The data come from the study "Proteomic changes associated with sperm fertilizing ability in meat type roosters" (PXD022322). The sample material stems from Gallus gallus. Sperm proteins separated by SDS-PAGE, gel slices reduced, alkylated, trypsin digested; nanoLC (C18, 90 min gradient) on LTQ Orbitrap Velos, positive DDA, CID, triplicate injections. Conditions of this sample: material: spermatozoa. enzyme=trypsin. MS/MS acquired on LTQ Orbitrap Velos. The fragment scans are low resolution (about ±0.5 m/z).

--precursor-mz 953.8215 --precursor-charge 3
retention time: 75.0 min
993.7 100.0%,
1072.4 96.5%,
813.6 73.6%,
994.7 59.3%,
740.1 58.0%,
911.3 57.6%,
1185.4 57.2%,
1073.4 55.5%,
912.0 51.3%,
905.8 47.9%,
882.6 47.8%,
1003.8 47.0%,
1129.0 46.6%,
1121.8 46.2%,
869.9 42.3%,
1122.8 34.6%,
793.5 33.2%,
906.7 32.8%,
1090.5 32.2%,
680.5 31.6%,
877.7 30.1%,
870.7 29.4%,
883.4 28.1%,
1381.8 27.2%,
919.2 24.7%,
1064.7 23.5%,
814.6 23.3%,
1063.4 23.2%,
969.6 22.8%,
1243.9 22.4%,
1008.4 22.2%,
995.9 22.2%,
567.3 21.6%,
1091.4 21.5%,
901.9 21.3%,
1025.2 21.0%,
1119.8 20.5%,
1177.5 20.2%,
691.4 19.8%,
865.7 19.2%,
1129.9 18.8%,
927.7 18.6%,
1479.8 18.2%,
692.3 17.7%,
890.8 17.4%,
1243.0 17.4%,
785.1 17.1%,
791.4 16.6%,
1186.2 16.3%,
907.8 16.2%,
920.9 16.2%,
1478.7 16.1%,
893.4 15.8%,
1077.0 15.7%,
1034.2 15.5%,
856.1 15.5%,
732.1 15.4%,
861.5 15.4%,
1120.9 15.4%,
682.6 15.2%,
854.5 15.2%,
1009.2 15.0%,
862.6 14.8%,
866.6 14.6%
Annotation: 567.3 (y(4)) | 680.5 (y(5) +I) | 793.5 (y(6) +L) | 906.7 (y(7) +I) | 993.7 (y(8) +S) | 1121.8 (y(9) +K) | 877.7 (y(15)^2) | 1003.8 (y(17)^2 +DH) | 1072.4 (y(18)^2 +H) | 1129.0 (y(19)^2 +L) | 1185.4 (y(20)^2 +L) | 1243.0 (y(21)^2 +D) | 882.6 (y(22)^3 +C[+57.0215]) | 854.5 (b(7)) | 969.6 (b(8) +D) | 682.6 (b(12)^2) | 1478.7 (b(13) +D) | 740.1 (b(13)^2) | 813.6 (b(14)^2 +F) | 869.9 (b(15)^2 +L) | 1034.2 (b(18)^2 +KSI) | 1090.5 (b(19)^2 +L) | 1119.8 (y(19)-18^2) | 1025.2 (b(18)-18^2) | 907.8 (y(7) M+1) | 994.7 (y(8) M+1) | 1122.8 (y(9) M+1) | 1479.8 (b(13) M+1)
Assignment: TNC[+57.0215]DLLHDHGEADFLKSILIRYTK
Probability correct: 99%
PTMs: carbamidomethylation on C3
Molecular formula: C126H199N35O39S
Monoisotopic mass: 2858.4385 Da
Explained intensity: 56%
Taxon: Gallus gallus
Observed mass: 2858.443 Da
Residues whose order the peaks leave open: T1-N2, G10-A12, R21-K24